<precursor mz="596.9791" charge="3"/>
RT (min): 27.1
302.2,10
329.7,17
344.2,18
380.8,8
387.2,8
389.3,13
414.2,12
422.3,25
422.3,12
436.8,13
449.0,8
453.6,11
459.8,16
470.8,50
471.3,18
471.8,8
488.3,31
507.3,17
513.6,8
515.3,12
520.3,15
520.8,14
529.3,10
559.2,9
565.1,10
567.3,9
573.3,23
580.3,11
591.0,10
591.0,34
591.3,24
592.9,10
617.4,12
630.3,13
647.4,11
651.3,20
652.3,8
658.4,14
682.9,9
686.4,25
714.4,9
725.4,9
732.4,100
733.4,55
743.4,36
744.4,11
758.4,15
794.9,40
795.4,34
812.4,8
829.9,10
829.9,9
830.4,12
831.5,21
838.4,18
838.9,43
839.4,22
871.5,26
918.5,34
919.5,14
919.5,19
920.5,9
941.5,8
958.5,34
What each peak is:
* 389.3 = y3
* 488.3 = y4
* 617.4 = y5
* 732.4 = y6
* 831.5 = y7
* 918.5 = y8
* 459.8 = y8++
* 794.9 = y14++
* 838.4 = y15++
* 573.3 = b5
* 686.4 = b6
* 743.4 = b7
* 871.5 = b8
* 958.5 = b9
* 529.3 = b10++
* 651.3 = b12++
* 714.4 = y6-H2O
* 725.4 = b7-H2O
* 470.8 = b9-H2O++
* 658.4 = a6
* 591.0 = prec-H2O+++
* 733.4 = y6 isotope
* 744.4 = b7 isotope
* 919.5 = y8 isotope
Best match: LSSREIGQSVDEVEKL
Confidence: confident, 99%
Other possibilities: -
Chemical formula: C75H129N21O29 | Matched intensity: 55% | Cleavages seen: 11 of 15 | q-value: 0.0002 | From protein: Spectrin beta chain, non-erythrocytic 1 (SPTBN1, Q01082) | Residues: 2040-2055 | Protein's organism: Homo sapiens | Measured neutral mass: 1787.915 Da | Order not fixed by the main ion series: S3-E5, E14-L16

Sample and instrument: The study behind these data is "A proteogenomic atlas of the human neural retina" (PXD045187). The specimen is from Homo sapiens. Proteins were cut into peptides with chymotrypsin. The instrument was timsTOF Pro 2. Fragments were measured at unit resolution, so match them within 0.5 m/z.